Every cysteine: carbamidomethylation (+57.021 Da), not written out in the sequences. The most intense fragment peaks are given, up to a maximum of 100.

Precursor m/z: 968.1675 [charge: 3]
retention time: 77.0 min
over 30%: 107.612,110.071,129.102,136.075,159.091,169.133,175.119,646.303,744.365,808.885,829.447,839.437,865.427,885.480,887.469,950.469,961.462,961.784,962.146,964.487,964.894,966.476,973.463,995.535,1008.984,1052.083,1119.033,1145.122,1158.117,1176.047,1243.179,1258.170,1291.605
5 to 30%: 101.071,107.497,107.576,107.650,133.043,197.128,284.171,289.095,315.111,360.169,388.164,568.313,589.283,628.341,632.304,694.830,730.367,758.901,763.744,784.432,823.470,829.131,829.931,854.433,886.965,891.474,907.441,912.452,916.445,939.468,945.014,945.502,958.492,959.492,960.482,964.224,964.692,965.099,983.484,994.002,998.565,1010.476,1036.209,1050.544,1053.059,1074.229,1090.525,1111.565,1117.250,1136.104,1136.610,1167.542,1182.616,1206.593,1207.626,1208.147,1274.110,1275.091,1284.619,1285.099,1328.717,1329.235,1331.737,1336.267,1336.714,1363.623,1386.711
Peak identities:
175.119: y1+ +R
966.476: y8+
1386.711: y12+
994.002: y17++
1050.544: y18++ +L
1158.117: y20++ +SK
1207.626: y21++ +V
1258.170: y22++ +T
289.095: b3+ +CAG
388.164: b4+ +V
758.901: b14++
133.043: a1+
360.169: a4+
962.146: precursor-H2O+++
110.071: imm H
136.075: imm Y
Top candidate: CAGVTVSKLTLN(+0.98)RN(+0.98)GLHLPSYSPYPR
ID confidence: 60%
Observed mass: 2901.481 Da

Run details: Bead-beating lysis in 5% SDS, S-Trap digestion with trypsin, 1 µg peptides on 75 cm PepMap C18 nanoLC, 140 min gradient, Orbitrap Exploris 480 DDA top-15. Sample details: material: tempeh; extract: SDS lysate, S-Trap tryptic peptides. Protease: trypsin. Fragmentation: HCD; instrument: Orbitrap Exploris 480.